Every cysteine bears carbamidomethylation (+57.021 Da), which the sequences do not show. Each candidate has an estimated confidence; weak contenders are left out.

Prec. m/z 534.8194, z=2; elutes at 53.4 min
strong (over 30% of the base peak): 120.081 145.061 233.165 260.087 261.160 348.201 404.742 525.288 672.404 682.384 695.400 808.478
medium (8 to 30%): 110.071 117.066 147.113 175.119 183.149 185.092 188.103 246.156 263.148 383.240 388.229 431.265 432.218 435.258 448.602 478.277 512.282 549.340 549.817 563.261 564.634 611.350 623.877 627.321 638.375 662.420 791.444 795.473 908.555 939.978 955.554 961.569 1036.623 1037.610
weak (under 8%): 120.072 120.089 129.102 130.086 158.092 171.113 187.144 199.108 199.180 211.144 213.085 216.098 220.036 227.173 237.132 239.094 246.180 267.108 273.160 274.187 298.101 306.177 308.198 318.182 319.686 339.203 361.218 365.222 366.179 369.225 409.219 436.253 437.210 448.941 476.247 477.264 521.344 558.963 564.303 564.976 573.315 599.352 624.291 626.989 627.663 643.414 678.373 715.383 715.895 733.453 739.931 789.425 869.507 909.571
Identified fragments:
110.071  imm. H
120.081  imm. F
158.092  y1-17
171.113  internal LG
175.119  y1
233.165  a2
261.160  b2
263.148  y4^2
274.187  y2
318.182  internal FLG
348.201  y6^2
388.229  y3
404.742  y7^2
431.265  b4
478.277  y8^2
525.288  y4
638.375  y5
678.373  y6-17
695.400  y6
791.444  y7-17
808.478  y7
955.554  y8
Putative IDs:
1) LFLGLHNVR 0.99
Mods: none
Molecular formula: C50H81N15O11
Precursor mass error: +0.2 ppm
Backbone bonds with an ion: 8 of 8
From protein: Aspartate--tRNA ligase, cytoplasmic (DARS1, P14868)
Location: 479-487
Organism: Homo sapiens
Order not fixed by the main ion series: none
Likely also present: SGDPPLGALLAVEHVK, charge 3, m/z 534.97; its peaks: b2 145.061, y1 147.113, y2 246.180, b3 260.087, y3 383.240, y4 512.282, y5 611.350, y6 682.384, y7 795.473, y8 908.555

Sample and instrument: The sample was prepared from Homo sapiens. The technique used to fragment the peptides was HCD.